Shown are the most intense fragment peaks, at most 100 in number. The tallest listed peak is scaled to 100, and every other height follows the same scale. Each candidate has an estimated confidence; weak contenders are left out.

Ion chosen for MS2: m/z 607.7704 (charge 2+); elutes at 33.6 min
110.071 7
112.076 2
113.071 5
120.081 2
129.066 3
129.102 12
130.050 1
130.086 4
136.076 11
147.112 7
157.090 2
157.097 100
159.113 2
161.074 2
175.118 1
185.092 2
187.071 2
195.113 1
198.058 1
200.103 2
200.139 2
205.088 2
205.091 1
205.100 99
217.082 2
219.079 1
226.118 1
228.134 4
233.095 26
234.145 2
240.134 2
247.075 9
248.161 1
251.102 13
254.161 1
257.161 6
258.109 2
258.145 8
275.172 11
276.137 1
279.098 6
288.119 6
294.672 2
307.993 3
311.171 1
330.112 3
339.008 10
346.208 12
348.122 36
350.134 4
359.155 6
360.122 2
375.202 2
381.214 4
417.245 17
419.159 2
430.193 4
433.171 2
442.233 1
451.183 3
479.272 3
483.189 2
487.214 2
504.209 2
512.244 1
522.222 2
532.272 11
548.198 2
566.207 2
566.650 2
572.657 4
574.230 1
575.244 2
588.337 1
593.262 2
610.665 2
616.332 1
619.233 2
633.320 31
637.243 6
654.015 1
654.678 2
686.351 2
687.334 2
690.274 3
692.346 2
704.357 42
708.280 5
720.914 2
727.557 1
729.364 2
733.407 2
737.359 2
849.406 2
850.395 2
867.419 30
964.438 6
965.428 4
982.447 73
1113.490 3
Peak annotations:
a2 205.100
y9 982.447
y7 704.357
b3 348.122
y6 633.320
y8 867.419
b2 233.095
y4 417.245
internal-DY-CO 251.102
y1-H2O 129.102
y3 346.208
imm. Y 136.076
y5 532.272
y2 275.172
internal-MD 247.075
y2-NH3 258.145
y1 147.112
internal-ATDA 359.155
y9-H2O 964.438
internal-ATD 288.119
y2-H2O 257.161
internal-DY 279.098
internal-DYA 350.134
y1-NH3 130.086
y9-NH3 965.428
internal-DYAT 451.183
b3-H2O 330.112
y10 1113.490
y7-H2O 686.351
internal-DA 187.071
internal-TD 217.082
internal-DAA 258.109
y7-NH3 687.334
y8-NH3 850.395
internal-AQ 200.103
y8-H2O 849.406
internal-MD-CO 219.079
Putative IDs:
1. TMDYATDAAQK (secure, 99%)
PTMs: none; Elemental formula: C50H79N13O20S; Monoisotopic mass: 1213.5285 Da; Matched intensity: 68%; Cleavages seen: 10 of 10; Measured neutral mass: 1213.526 Da; Stretches of unproven order: none

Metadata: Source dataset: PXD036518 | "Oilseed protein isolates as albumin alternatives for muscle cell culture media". Recorded for this sample: organism: Glycine max; material: soybean protein isolate; extract: alkaline extraction, acid precipitation, soluble at pH 7.2, ultrafiltration 3 kDa. The protease used was trypsin. Instrument: Orbitrap Exploris 480; fragmentation: HCD.